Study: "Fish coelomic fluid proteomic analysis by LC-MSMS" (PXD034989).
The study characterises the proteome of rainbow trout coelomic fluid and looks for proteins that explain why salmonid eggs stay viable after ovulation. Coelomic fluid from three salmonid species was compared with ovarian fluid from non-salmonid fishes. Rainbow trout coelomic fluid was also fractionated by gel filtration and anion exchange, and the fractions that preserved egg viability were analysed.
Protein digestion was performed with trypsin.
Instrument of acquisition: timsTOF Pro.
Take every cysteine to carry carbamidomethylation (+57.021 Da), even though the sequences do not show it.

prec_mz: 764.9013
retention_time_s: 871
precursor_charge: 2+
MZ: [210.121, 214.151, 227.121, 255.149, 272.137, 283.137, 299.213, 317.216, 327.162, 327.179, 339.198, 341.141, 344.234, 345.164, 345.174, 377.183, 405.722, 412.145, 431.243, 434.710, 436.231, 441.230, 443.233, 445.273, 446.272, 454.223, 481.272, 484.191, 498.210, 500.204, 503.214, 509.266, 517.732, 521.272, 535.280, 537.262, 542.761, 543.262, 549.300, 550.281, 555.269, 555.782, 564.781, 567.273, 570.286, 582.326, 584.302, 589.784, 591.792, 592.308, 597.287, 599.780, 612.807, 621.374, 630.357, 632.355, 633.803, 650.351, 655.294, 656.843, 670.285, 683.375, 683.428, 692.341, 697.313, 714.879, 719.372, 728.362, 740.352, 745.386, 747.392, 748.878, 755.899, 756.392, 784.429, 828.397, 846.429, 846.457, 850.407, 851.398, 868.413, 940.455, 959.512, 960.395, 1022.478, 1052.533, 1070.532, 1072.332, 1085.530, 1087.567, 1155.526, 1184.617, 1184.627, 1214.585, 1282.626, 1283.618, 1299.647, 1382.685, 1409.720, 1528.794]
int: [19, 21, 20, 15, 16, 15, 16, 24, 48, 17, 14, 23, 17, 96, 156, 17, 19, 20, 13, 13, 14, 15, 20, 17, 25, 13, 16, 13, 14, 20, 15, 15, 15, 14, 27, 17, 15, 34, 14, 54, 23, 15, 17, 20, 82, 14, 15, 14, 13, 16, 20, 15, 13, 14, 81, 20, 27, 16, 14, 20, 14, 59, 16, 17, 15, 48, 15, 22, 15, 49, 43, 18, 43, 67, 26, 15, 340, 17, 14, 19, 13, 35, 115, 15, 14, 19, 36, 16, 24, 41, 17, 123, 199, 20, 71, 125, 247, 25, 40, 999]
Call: TKDPQLTDGQQAVK [very high, 99%]
Error: -0.8 ppm; Share of listed intensity explained: 67%; Bond coverage: 11 of 13; Measured neutral mass: 1527.788 Da; Order not shown by the fragments: T1-K2, G9-Q10
Peak identities: 1528.794 -> precursor; 846.429 -> y8; 1299.647 -> y12; 1184.627 -> y11; 345.174 -> b3; 1283.618 -> b12; 959.512 -> y9; 570.286 -> b5; 630.357 -> y6; 1282.626 -> y12-NH3; 756.392 -> precursor-NH3++; 683.375 -> b6; 745.386 -> y7; 327.162 -> b3-H2O; 755.899 -> precursor-H2O++; 1087.567 -> y10; 1409.720 -> y13-H2O; 1070.532 -> y10-NH3; 535.280 -> y10-H2O++; 633.803 -> b12-NH3++; 784.429 -> b7; 1382.685 -> b13; 317.216 -> y3; 728.362 -> y7-NH3; 445.273 -> y4; 542.761 -> b10++; 584.302 -> y11-NH3++; 441.230 -> b8-H2O++